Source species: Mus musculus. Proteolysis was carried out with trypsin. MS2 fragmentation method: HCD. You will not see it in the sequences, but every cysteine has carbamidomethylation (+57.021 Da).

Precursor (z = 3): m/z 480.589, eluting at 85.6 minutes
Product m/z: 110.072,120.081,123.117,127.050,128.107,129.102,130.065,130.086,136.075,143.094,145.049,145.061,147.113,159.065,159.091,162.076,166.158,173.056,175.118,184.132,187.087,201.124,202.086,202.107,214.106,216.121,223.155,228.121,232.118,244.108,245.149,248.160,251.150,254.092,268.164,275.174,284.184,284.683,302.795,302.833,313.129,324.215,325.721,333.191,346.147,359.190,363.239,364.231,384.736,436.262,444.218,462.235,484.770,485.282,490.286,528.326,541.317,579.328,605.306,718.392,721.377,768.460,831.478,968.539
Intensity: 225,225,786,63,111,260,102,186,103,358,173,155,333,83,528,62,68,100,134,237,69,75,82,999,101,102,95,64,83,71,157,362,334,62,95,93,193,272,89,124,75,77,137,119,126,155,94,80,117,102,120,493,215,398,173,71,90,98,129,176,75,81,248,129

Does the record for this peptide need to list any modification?
Negative.

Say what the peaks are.
147.113 y1
248.160 y2
490.286 y4
605.306 y5
718.392 y6
831.478 y7
968.539 y8
484.770 y8++
541.317 y9++
173.056 b2
129.102 y1-H2O
130.086 y1-NH3
359.190 y3-H2O
145.061 a2
364.231 LHL internal
110.072 imm H
159.091 imm W

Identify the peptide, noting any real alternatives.
DGWLHLLDIETK
Reliability: 0.99